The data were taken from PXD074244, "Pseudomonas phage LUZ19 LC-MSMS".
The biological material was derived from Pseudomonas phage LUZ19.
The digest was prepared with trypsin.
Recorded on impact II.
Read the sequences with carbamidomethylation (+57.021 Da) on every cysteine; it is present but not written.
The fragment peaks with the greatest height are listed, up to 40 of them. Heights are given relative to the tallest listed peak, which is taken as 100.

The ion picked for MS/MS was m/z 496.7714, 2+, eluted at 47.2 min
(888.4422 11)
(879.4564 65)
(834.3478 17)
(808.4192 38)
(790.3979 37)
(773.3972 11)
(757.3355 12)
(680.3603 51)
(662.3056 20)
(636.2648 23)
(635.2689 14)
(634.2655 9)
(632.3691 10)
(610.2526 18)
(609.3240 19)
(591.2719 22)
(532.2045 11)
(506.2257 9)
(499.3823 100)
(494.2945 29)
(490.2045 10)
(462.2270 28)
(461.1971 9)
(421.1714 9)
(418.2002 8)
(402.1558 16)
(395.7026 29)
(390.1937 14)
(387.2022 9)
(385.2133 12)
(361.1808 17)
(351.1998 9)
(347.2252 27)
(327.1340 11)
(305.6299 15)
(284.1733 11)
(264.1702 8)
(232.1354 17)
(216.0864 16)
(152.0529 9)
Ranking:
1) IAQADFSLK - 99%
PTMs: none | Theoretical neutral mass: 991.5338 Da | Bond coverage: 6 of 8 | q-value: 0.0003 | Taxon: Pseudomonas phage | Measured neutral mass: 991.528 Da | Order not shown by the fragments: S7-K9
Peak labels:
(888.4422 11) "?"
(879.4564 65) "y8"
(834.3478 17) "?"
(808.4192 38) "y7"
(790.3979 37) "?"
(773.3972 11) "?"
(757.3355 12) "?"
(680.3603 51) "y6"
(662.3056 20) "?"
(636.2648 23) "?"
(635.2689 14) "?"
(634.2655 9) "?"
(632.3691 10) "?"
(610.2526 18) "?"
(609.3240 19) "y5"
(591.2719 22) "?"
(532.2045 11) "?"
(506.2257 9) "?"
(499.3823 100) "?"
(494.2945 29) "y4"
(490.2045 10) "?"
(462.2270 28) "?"
(461.1971 9) "?"
(421.1714 9) "internal ADFS"
(418.2002 8) "?"
(402.1558 16) "?"
(395.7026 29) "?"
(390.1937 14) "?"
(387.2022 9) "?"
(385.2133 12) "?"
(361.1808 17) "?"
(351.1998 9) "?"
(347.2252 27) "y3"
(327.1340 11) "?"
(305.6299 15) "?"
(284.1733 11) "?"
(264.1702 8) "?"
(232.1354 17) "?"
(216.0864 16) "?"
(152.0529 9) "?"